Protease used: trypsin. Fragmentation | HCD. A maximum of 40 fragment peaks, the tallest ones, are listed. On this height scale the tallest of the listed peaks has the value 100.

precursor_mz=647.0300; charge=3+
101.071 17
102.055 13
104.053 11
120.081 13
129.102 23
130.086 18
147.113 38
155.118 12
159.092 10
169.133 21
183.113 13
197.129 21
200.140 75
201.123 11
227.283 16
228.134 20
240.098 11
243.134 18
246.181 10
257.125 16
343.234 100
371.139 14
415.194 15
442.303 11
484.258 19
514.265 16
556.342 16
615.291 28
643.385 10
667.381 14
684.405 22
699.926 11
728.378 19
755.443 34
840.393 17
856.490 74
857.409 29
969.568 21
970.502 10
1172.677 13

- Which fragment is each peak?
  147.113: y1, 246.181: y2, 343.234: y3, 442.303: y4, 556.342: y5, 684.405: y6, 755.443: y7, 856.490: y8, 969.568: y9, 228.134: b2, 615.291: b5, 728.378: b6, 970.502: b8, 129.102: y1-H2O, 130.086: y1-NH3, 667.381: y6-NH3, 840.393: b7-NH3, 200.140: a2, 169.133: int VP-CO, 197.129: int VP, 243.134: int LE, 257.125: int QQ, 415.194: int TAQN, 101.071: Imm-Q, 102.055: Imm-E, 104.053: Imm-M

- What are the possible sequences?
  NIQQMLEILTAQNVPVK (confidence 0.99)

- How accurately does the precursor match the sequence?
  Taking 647.0276 as the calculated m/z, the error equals +3.8 ppm.

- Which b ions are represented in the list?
  b2, b5, b6 and b8.

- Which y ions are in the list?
  y1, y2, y3, y4, y5, y6, y7, y8 and y9.